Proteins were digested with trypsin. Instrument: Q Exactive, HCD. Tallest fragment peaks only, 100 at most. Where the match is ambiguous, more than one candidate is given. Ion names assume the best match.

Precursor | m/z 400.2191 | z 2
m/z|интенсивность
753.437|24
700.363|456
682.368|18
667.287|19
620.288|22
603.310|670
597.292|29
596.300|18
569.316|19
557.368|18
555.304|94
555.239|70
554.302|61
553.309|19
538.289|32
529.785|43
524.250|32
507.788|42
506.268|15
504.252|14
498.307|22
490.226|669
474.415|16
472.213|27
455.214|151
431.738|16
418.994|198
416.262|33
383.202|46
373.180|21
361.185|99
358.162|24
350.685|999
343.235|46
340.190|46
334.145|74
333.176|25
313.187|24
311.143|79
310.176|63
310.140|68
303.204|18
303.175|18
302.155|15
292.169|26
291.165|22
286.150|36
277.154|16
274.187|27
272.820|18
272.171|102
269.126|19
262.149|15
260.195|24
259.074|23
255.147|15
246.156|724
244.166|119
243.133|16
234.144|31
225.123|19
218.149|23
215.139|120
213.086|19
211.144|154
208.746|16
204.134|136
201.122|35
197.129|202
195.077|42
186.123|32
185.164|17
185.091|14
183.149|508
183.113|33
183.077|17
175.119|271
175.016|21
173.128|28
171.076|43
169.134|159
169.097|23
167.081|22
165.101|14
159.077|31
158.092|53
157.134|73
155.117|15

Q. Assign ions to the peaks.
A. y1 (175.119), y2 (246.156), y3 (361.185), y4 (490.226), y5 (603.310), y6 (700.363), y6 2+ (350.685), b2 (197.129), y1-NH3 (158.092), y4-H2O (472.213), a2 (169.134), internal PI-CO (183.149), internal PI (211.144), internal IE-CO (215.139), internal IE-H2O (225.123), internal IE (243.133), internal PIE (340.190), internal IED (358.162), internal PIED (455.214)

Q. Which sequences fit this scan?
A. VPIEDAR - 99%

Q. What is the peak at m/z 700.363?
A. m/z 700.363, ion y6, the last 6 residues (PIEDAR), charge 1+.

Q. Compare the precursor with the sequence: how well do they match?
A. With a calculated m/z of 400.2191, the error comes to +0.1 ppm.

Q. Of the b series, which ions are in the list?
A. b2.